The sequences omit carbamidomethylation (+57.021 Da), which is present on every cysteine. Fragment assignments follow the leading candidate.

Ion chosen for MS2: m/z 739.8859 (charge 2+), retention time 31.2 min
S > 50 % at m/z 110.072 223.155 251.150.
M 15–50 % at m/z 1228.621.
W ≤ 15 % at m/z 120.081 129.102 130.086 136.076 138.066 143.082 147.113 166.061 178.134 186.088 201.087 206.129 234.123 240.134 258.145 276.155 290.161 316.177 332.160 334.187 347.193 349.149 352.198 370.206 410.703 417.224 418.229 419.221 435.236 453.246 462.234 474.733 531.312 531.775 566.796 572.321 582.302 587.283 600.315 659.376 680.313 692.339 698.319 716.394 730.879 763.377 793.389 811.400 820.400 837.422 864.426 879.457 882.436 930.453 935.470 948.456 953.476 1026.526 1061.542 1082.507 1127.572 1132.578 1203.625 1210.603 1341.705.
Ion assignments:
y1: 147.113
y2: 276.155
y3: 347.193
y4: 418.229
y5: 531.312
y6: 659.376
y7: 716.394
y8: 879.457
y9: 1026.526
y10: 1127.572
y11: 1228.621
y12: 1341.705
b2: 251.150
b3: 352.198
b4: 453.246
b5: 600.315
b6: 763.377
b7: 820.400
b7++: 410.703
b8: 948.456
b8++: 474.733
b9: 1061.542
b10: 1132.578
b10++: 566.796
b11: 1203.625
y1-H2O: 129.102
y1-NH3: 130.086
y2-H2O: 258.145
y11-H2O: 1210.603
b3-H2O: 334.187
b4-H2O: 435.236
b5-H2O: 582.302
b8-H2O: 930.453
a2: 223.155
a5: 572.321
p-H2O++: 730.879
internal AA: 143.082
internal GQ: 186.088
internal AE: 201.087
internal YGQ: 349.149
internal GQLA: 370.206
internal YGQL: 462.234
imm(H): 110.072
imm(F): 120.081
imm(Y): 136.076
Match: HITTFYGQLAAEK
Est. probability: 0.99
Mods: none | Theoretical neutral mass: 1477.7565 Da | Mass error: +0.5 ppm | Share of listed intensity explained: 87% | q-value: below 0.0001 | Protein: Soluble lytic murein transglycosylase SdpA (sdpA, A0A0H3C7P1) | Order not fixed by the main ion series: none

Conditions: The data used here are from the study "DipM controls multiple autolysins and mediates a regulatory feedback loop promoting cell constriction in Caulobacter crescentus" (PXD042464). The sample was taken from Caulobacter vibrioides. Experimental condition: strain: NA1000 derivative; material: cells; extract: anti-FLAG co-immunoprecipitation after formaldehyde crosslinking. The proteins were cleaved with trypsin. Run on Q Exactive Plus, fragmented with HCD.